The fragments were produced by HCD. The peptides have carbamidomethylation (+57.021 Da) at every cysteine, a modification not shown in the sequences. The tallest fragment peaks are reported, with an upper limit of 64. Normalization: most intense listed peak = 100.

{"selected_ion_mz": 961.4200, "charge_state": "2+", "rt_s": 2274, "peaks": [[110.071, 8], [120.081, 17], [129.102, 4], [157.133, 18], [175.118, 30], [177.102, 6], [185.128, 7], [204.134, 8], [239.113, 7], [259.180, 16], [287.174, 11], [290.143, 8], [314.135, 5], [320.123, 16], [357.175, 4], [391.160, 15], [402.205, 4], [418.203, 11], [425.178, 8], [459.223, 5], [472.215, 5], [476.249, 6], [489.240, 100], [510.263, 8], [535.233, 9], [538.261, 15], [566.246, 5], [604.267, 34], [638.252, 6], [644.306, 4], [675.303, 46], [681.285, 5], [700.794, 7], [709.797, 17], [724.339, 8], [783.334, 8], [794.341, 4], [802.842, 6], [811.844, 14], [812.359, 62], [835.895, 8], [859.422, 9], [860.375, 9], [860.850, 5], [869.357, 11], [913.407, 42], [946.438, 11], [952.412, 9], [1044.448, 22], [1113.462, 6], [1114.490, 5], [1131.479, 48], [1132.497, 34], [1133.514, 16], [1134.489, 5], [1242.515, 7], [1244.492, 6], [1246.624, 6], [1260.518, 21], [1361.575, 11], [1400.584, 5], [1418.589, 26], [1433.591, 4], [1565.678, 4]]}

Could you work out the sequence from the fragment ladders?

Given a precursor m/z of 961.4200 and a charge of 2+, the neutral mass equals 1920.825 Da.

y series, read from the C-terminus, starting from water plus a proton (19.018):
y1 175.118: +156.100 = R
y2 290.143: +115.025 = D
y3 418.203: +128.060 = Q
y4 489.240: +71.037 = A
y5 604.267: +115.027 = D
y6 675.303: +71.036 = A
y7 812.359: +137.056 = H
y8 913.407: +101.048 = T
y9 1044.448: +131.041 = M
y10 1131.479: +87.031 = S
y11 1260.518: +129.039 = E
y12 1361.575: +101.057 = T
y13 1418.589: +57.014 = G
Last y ion to MH+: 503.24 = residues left unassigned

From a start of one proton (1.007), the b ions read from the N-terminal end:
b2 185.128: +184.121 = a mass that would fit A + L/I
b4 357.175: +172.047 = a mass that would fit D + G
b 1433.591: +1076.416 = residues left unassigned

The complement of y 1418.589 lies 147.08 from b 357.175: F

Combined: [gap 184.121][gap 172.047]FGTESMTHADAQDR. These steps give only the mass of each gap.

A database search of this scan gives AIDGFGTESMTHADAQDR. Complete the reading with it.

184.121 = AI (calculated 184.121)
172.047 = DG (calculated 172.048)
Peptide mass: 1920.827 Da (calculated).

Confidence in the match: 0.99
Peak assignments: 489.24 (y4+), 812.36 (y7+), 1131.48 (y10+), 675.30 (y6+), 913.41 (y8+), 604.27 (y5+), 175.12 (y1+), 1418.59 (y13+), 1044.45 (y9+), 1260.52 (y11+), 157.13 (a2+), 120.08 (F immonium), 709.80 (y13++), 320.12 (int. DGF), 811.84 (y15++), 1361.58 (y12+), 418.20 (y3+), 869.36 (y16++), 860.38 (b9-H2O+), 952.41 (p-H2O++), 110.07 (H immonium), 783.33 (y14++), 425.18 (int. THAD), 290.14 (y2+), 700.79 (y13-H2O++), 185.13 (b2+), 239.11 (int. TH), 1242.52 (y11-H2O+), 1113.46 (y10-H2O+), 802.84 (y15-H2O++), 472.22 (y4-NH3+), 1400.58 (y13-H2O+), 566.25 (y10++), 860.85 (y16-NH3++), 681.29 (y12++), 357.18 (b4+), 1433.59 (b14+), 644.31 (b7-H2O+)